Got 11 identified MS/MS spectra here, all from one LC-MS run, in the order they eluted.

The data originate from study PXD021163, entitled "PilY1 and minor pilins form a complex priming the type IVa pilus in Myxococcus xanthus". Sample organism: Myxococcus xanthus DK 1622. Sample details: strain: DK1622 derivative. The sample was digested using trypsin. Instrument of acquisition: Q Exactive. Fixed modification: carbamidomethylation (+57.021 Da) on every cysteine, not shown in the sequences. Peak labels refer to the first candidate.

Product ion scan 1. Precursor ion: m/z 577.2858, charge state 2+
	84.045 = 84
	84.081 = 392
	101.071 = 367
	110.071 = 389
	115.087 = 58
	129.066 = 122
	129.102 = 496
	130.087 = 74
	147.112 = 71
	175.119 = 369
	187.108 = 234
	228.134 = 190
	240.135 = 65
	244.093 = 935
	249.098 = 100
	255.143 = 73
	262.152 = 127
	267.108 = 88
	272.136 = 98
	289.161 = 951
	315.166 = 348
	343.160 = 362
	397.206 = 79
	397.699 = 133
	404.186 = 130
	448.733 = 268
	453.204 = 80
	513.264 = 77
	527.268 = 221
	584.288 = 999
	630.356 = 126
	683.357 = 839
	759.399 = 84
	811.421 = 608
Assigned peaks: y1 175.119; y5 527.268; y6 584.288; y7 683.357; y8 811.421; y10++ 513.264; b2 129.066; b3 244.093; b4 343.160; y8-H2O++ 397.206; y8-NH3++ 397.699; a2 101.071; a4 315.166; internal VQ 228.134; imm. Q-NH3 84.045; imm. H 110.071
Possible peptides:
* GADVQVGGHTGR: 90%
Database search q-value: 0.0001
Taxon: Myxococcus xanthus
Precursor neutral mass: 1152.557 Da

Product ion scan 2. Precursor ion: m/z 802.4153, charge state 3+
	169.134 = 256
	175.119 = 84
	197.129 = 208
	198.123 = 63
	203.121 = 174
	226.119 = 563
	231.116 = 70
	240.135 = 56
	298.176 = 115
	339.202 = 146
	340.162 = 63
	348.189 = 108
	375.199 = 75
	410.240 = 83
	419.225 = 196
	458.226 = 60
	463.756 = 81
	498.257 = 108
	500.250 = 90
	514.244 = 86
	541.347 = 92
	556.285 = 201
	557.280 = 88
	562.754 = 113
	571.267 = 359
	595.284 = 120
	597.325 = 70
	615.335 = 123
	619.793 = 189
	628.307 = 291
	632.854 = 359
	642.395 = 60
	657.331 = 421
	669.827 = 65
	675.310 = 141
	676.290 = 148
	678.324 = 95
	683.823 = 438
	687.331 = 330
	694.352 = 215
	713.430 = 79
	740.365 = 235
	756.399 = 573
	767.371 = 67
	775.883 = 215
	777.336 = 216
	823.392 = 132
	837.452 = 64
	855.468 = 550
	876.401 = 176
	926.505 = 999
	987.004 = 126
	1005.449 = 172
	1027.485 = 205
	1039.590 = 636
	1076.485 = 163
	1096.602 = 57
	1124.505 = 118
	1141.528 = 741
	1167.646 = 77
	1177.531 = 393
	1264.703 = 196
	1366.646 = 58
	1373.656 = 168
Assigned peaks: y4 348.189; y5 419.225; y6 556.285; y7 657.331; y8 756.399; y9 855.468; y10 926.505; y10++ 463.756; y11 1039.590; y12 1167.646; y13 1264.703; y13++ 632.854; b4 458.226; b5 595.284; b6 694.352; b7 823.392; b9 1027.485; b9++ 514.244; b10 1141.528; b10++ 571.267; b11++ 619.793; b12 1366.646; b12++ 683.823; b13++ 740.365; b14++ 775.883; y9-H2O 837.452; b2-H2O 240.135; b10-NH3 1124.505; b10-NH3++ 562.754; b12-NH3++ 675.310; b14-NH3++ 767.371; internal PQ-CO 198.123; internal PQ 226.119; internal PQL 339.202; internal NPQ 340.162; internal PQLA 410.240
Possible peptides:
* KEAEHVEGFNPQLAVVTHAGGSK: 99%
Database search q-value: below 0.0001
Taxon: Myxococcus xanthus
Precursor neutral mass: 2404.224 Da
Likely co-fragmented peptide: MVPVTAEVTGEDAER (2+), giving y1 175.119; b2 231.116; y3 375.199; y6 676.290; y7 777.336; y8 876.401; y9 1005.449; y10 1076.485; y11 1177.531; y13 1373.656

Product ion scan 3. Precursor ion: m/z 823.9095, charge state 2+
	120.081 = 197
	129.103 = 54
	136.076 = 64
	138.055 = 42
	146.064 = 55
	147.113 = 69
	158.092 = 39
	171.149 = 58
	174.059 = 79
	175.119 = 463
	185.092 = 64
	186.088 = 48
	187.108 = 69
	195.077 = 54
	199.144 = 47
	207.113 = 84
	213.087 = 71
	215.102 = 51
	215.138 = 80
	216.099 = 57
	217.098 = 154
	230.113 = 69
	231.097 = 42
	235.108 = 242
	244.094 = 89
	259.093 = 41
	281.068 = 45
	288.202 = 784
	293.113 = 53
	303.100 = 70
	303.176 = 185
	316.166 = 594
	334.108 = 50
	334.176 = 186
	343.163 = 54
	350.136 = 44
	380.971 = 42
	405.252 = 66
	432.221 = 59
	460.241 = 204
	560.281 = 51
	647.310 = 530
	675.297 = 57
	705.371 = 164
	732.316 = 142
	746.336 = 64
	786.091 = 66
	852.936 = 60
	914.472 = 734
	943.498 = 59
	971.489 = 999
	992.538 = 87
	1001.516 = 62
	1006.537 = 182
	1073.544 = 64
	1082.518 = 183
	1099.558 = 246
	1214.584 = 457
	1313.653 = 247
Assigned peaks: y1 175.119; y2 303.176; y3 432.221; y4 560.281; y5 647.310; y8 914.472; y9 971.489; y10 1099.558; y11 1214.584; y12 1313.653; b2 235.108; b3 334.176; y1-NH3 158.092; y10-NH3 1082.518; b2-H2O 217.098; b3-H2O 316.166; a2 207.113; internal VV-CO 171.149; internal QG 186.088; internal SV 187.108; internal VV 199.144; internal VD 215.102; internal SQ 216.099; internal DQ 244.094; internal VDQ 343.163; imm. F 120.081
Possible peptides:
* FSVVDQGPGISQEQR: 99%
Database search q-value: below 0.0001
Taxon: Myxococcus xanthus
Precursor neutral mass: 1645.804 Da

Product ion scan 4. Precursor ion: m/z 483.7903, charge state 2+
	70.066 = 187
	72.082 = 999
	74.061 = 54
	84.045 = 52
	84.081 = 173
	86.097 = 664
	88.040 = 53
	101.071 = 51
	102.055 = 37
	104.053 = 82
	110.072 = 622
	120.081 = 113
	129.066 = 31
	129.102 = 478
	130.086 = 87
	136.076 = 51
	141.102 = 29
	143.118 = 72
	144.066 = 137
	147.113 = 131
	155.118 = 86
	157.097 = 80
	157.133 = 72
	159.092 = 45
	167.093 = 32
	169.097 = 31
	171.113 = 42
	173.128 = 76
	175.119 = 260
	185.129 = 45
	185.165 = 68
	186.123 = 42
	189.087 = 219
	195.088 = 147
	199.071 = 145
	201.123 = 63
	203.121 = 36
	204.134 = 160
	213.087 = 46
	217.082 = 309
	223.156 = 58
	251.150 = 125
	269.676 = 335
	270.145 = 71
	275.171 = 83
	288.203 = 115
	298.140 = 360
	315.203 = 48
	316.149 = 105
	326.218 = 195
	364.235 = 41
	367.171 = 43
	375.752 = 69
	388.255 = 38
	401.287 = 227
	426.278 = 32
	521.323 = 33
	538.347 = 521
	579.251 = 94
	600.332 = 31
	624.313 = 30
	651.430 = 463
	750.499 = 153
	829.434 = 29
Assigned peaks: y1 175.119; y2 288.203; y3 401.287; y4 538.347; y4++ 269.676; y5 651.430; y5++ 326.218; y6 750.499; y6++ 375.752; y7++ 426.278; b2 217.082; b3 316.149; y4-NH3 521.323; b2-H2O 199.071; b3-H2O 298.140; a1 88.040; a2 189.087; internal TV-CO 173.128; internal TV 201.123; internal LH-CO 223.156; internal LH 251.150; internal LHI 364.235; imm. V 72.082; imm. T 74.061; imm. L/I 86.097; imm. H 110.072
Possible peptides:
* DTVLHILR: 99%
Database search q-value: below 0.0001
Taxon: Myxococcus xanthus
Precursor neutral mass: 965.566 Da

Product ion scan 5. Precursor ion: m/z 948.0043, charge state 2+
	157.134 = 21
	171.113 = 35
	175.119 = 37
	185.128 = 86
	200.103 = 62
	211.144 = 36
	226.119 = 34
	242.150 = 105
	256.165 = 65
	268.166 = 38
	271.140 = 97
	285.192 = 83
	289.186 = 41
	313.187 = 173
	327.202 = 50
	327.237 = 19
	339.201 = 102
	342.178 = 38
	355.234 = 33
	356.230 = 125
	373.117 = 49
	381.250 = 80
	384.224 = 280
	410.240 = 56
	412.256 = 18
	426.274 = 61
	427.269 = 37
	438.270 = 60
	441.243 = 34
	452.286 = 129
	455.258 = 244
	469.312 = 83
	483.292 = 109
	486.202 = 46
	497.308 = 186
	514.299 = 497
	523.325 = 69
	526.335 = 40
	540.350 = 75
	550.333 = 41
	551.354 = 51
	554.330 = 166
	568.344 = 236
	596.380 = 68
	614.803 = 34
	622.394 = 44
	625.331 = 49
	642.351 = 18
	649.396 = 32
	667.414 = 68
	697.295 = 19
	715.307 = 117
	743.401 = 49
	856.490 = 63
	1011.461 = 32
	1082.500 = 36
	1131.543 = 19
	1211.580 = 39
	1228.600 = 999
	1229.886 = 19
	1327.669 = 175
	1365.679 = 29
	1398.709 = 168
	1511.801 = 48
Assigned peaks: y3 289.186; y5 514.299; y6 642.351; y7 743.401; y8 856.490; y10 1131.543; y11 1228.600; y11++ 614.803; y12 1327.669; y13 1398.709; y14 1511.801; b2 185.128; b3 242.150; b4 313.187; b5 384.224; b6 497.308; b7 568.344; b8 667.414; y6-NH3 625.331; y11-NH3 1211.580; b7-H2O 550.333; b8-H2O 649.396; a2 157.134; a4 285.192; a5 356.230; a6 469.312; a7 540.350; internal LG 171.113; internal QA 200.103; internal QP 226.119; internal AAL 256.165; internal AVP 268.166; internal QAA 271.140; internal AALA 327.202; internal ALAV 355.234; internal PCD 373.117; internal LAVP 381.250; internal PCDL 486.202; internal PCDLTQ 715.307
Possible peptides:
* ALGAALAVPCDLTQPQAAK: 99%
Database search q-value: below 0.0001
Taxon: Myxococcus xanthus
Precursor neutral mass: 1893.994 Da

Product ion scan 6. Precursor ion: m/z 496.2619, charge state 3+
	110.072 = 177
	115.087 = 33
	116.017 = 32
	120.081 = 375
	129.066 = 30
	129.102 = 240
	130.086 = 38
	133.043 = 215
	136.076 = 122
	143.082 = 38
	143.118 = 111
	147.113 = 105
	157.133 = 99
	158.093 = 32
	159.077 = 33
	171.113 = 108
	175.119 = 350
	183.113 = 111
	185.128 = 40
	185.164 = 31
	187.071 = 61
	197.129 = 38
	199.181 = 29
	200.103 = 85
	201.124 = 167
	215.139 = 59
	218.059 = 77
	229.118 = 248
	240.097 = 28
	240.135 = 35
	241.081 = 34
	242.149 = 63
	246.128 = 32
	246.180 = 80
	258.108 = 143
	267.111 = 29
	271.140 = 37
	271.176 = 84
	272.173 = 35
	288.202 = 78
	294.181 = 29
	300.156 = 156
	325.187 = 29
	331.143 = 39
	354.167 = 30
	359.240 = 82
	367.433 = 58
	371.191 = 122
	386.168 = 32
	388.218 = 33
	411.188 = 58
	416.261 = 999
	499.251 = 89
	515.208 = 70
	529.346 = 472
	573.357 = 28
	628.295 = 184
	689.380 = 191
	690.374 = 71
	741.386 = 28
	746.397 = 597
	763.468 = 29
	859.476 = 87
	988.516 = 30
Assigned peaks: y1 175.119; y2 288.202; y3 359.240; y4 416.261; y5 529.346; y6 689.380; y7 746.397; y8 859.476; y9 988.516; b2 229.118; b3 300.156; b4 371.191; b5 499.251; b6 628.295; b7 741.386; y1-NH3 158.093; y2-NH3 271.176; a2 201.124; internal AA-CO 115.087; internal GA 129.066; internal AA 143.082; internal LG-CO 143.118; internal AL-CO 157.133; internal DA-CO 159.077; internal LG 171.113; internal AL 185.128; internal DA 187.071; internal AQ 200.103; internal GC 218.059; internal QE-H2O 240.097; internal LGA 242.149; internal QE 258.108; internal AAQ 271.140; internal LGC 331.143; internal DAAQ 386.168; imm. C(cam) 133.043
Possible peptides:
* LDAAQELGCLGALR: 99%
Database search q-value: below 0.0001
Taxon: Myxococcus xanthus
Precursor neutral mass: 1485.764 Da

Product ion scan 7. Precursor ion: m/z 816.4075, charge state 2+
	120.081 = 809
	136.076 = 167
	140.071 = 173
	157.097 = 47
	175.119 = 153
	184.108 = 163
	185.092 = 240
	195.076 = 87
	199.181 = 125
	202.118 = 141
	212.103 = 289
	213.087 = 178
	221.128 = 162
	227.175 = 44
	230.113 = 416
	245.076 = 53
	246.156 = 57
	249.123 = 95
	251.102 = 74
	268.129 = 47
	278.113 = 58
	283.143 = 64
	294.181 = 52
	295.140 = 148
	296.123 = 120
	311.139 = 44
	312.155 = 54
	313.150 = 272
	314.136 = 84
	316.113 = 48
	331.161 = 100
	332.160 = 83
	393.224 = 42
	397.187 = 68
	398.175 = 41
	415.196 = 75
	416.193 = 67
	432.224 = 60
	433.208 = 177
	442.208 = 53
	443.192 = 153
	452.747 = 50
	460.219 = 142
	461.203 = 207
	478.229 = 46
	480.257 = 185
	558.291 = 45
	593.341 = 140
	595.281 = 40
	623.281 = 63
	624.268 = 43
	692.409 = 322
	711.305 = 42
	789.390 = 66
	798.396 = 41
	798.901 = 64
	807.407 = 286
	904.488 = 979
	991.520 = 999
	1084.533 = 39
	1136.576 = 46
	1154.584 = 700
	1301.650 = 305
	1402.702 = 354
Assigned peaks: y1 175.119; y2 246.156; y3 393.224; y4 480.257; y5 593.341; y6 692.409; y8 904.488; y8++ 452.747; y9 991.520; y10 1154.584; y11 1301.650; y12 1402.702; b2 230.113; b3 331.161; b4 478.229; y10-H2O 1136.576; b2-H2O 212.103; b2-NH3 213.087; b3-H2O 313.150; b3-NH3 314.136; b4-H2O 460.219; b4-NH3 461.203; b5-H2O 623.281; b5-NH3 624.268; b6-NH3 711.305; a2 202.118; precursor-H2O++ 807.407; internal SP-CO 157.097; internal SP 185.092; internal TF-CO 221.128; internal TF 249.123; internal YS 251.102; internal FY-CO 283.143; internal FY 311.139; internal PDV 312.155; imm. F 120.081; imm. Y 136.076
Possible peptides:
* QTTFYSPDVISFAR: 99%
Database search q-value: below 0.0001
Taxon: Myxococcus xanthus
Precursor neutral mass: 1630.800 Da

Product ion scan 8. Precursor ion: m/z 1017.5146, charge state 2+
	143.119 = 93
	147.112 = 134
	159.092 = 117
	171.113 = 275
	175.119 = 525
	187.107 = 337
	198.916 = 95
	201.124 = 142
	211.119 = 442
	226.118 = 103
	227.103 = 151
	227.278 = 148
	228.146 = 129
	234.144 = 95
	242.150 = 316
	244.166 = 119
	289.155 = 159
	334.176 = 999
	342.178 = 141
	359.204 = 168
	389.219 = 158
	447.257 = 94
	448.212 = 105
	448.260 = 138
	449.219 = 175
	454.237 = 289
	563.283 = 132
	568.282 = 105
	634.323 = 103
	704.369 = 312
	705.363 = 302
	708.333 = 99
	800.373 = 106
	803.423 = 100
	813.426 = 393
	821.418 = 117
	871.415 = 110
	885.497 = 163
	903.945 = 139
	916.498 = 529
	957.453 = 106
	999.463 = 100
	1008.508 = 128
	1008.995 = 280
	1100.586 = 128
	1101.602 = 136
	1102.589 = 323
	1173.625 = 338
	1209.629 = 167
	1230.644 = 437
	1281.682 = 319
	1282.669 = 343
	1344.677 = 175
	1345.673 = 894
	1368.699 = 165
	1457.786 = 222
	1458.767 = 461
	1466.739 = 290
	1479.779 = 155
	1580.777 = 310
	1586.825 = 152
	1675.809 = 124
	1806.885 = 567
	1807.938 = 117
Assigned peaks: y1 175.119; y3 359.204; y6 800.373; y7 871.415; y8 999.463; y13 1466.739; y14 1580.777; y16 1806.885; y16++ 903.945; b2 228.146; b4 454.237; b5 568.282; b15 1675.809; y3-NH3 342.178; b2-NH3 211.119; precursor-H2O++ 1008.508; precursor-NH3++ 1008.995
Possible peptides:
* ARPENPGSLIQAFYMPSR: 90%
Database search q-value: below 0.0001
Taxon: Myxococcus xanthus
Precursor neutral mass: 2033.015 Da

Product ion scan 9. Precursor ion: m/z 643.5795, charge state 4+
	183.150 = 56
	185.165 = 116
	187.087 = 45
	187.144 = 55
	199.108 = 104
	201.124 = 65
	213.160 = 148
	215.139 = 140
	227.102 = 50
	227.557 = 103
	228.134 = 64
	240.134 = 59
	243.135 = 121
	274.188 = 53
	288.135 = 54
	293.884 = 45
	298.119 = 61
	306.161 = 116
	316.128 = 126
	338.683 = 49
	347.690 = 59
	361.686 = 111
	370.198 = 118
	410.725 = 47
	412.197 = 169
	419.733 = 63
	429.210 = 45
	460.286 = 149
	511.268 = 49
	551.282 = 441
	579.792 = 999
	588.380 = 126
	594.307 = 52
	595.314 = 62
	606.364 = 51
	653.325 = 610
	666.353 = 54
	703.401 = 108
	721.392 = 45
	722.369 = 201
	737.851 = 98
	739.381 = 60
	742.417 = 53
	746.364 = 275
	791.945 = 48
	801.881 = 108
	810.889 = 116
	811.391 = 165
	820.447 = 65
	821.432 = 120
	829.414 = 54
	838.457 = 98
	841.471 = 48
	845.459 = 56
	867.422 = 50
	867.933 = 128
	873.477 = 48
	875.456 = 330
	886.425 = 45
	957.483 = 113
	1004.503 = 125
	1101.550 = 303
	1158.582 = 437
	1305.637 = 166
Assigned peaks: y2 274.188; y4 460.286; y5 588.380; y6 703.401; y8 875.456; y9 1004.503; y10 1101.550; y10++ 551.282; y11 1158.582; y11++ 579.792; y12 1305.637; y12++ 653.325; y13++ 746.364; y14++ 810.889; y15++ 867.422; b6 739.381; b6++ 370.198; b7 838.457; b7++ 419.733; y13-NH3++ 737.851; y14-H2O++ 801.881; b2-NH3 240.134; b5-NH3 594.307; b6-NH3 722.369; b6-NH3++ 361.686; b7-H2O 820.447; b7-NH3 821.432; b7-H2O++ 410.725; internal VL-CO 185.165; internal PE-CO 199.108; internal VL 213.160; internal LE-CO 215.139; internal PE 227.102; internal QV 228.134; internal LE 243.135; internal EW-CO 288.135; internal EW-H2O 298.119; internal EW 316.128; internal PWQ 412.197; internal LEW 429.210; internal PWQV 511.268; y14++ isotope 811.391
Possible peptides:
* QKAPWQVLEWFGPEGDDKSVVR: 99%
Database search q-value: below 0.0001
Taxon: Myxococcus xanthus
Precursor neutral mass: 2570.289 Da

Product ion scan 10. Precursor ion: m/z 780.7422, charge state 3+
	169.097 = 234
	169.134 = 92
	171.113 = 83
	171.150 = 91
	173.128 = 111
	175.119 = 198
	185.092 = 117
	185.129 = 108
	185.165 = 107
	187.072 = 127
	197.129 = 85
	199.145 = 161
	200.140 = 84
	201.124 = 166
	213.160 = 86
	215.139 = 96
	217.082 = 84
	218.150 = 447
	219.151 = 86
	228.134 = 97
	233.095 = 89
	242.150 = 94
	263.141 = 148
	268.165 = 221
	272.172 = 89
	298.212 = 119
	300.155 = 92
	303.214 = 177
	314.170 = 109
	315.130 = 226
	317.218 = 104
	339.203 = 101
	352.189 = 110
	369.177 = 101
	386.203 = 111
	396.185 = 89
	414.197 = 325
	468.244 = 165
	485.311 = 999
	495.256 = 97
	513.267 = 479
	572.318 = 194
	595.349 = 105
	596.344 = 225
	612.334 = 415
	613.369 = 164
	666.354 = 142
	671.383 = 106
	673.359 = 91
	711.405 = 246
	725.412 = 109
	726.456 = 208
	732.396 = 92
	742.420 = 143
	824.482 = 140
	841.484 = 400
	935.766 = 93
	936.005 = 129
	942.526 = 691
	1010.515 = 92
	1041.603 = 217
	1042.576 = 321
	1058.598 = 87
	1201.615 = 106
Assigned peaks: y2 218.150; y3 317.218; y5 485.311; y6 613.369; y7 726.456; y8 841.484; y9 942.526; y10 1041.603; y11 1201.615; b4 315.130; b5 414.197; b6 513.267; b7 612.334; b8 711.405; b9 824.482; y2-H2O 200.140; y2-NH3 201.124; y6-NH3 596.344; b5-H2O 396.185; b6-H2O 495.256; a5 386.203; internal PA 169.097; internal AV 171.113; internal VV-CO 171.150; internal LA 185.129; internal VL-CO 185.165; internal AD 187.072; internal VV 199.145; internal VL 213.160; internal TD 217.082; internal LQ 242.150; internal PAV 268.165; internal VVV 298.212; internal LAD 300.155; internal DVV 314.170; internal LQP 339.203
Possible peptides:
* AGADVVVVLADECVTDLQPAVAK: 99%
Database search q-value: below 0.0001
Taxon: Myxococcus xanthus
Precursor neutral mass: 2339.205 Da

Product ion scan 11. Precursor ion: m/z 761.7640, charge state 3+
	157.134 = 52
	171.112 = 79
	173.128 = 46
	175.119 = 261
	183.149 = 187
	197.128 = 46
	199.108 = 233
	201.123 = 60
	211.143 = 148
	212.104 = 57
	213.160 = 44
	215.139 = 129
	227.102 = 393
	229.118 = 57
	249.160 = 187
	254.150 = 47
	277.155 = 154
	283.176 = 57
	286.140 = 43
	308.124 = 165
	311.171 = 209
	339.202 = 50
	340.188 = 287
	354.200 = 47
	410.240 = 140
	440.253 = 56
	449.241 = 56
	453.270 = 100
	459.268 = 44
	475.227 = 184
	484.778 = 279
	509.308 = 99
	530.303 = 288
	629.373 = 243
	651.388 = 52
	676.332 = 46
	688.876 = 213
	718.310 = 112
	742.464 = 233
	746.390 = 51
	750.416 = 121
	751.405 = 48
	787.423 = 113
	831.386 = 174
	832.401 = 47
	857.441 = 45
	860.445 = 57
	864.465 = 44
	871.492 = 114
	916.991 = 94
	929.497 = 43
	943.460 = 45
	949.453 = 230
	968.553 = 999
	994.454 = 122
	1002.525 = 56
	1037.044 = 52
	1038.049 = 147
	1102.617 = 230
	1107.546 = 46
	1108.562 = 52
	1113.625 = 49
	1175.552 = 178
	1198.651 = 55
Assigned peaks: y1 175.119; y4 459.268; y5 530.303; y6 629.373; y7 742.464; y8 871.492; y9 968.553; y9++ 484.778; b2 277.155; b4 449.241; b10 1002.525; b12-H2O 1198.651; a2 249.160; internal PQL 339.202; internal PEL 340.188; internal TPQL 440.253
Possible peptides:
* LYATPQLTGGITVPELVAQVGR: 99%
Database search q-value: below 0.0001
Taxon: Myxococcus xanthus
Precursor neutral mass: 2282.270 Da